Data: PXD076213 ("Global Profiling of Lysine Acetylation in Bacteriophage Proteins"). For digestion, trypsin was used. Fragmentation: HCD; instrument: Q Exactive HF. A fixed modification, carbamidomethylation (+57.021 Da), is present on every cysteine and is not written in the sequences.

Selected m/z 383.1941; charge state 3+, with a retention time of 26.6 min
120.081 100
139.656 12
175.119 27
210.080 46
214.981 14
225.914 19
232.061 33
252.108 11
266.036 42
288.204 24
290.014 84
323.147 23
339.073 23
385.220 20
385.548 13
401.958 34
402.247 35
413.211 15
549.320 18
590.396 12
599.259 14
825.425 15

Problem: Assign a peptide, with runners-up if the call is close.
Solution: {"ANHFEFNIR": "secure"}

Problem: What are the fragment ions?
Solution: immonium F = 120.081 | y1 = 175.119 | internal NH = 252.108 | y2 = 288.204 | b3 = 323.147 | y3-17 = 385.220 | y3 = 402.247 | y4 = 549.320 | b5 = 599.259 | y6 = 825.425

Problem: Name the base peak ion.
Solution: The peak at m/z 120.081 is assigned to immonium F, which represents the immonium ion of phenylalanine.

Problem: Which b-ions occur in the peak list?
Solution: b3 and b5.

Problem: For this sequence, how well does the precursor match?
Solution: m/z calculated: 383.1930. Resulting error: +3.0 ppm.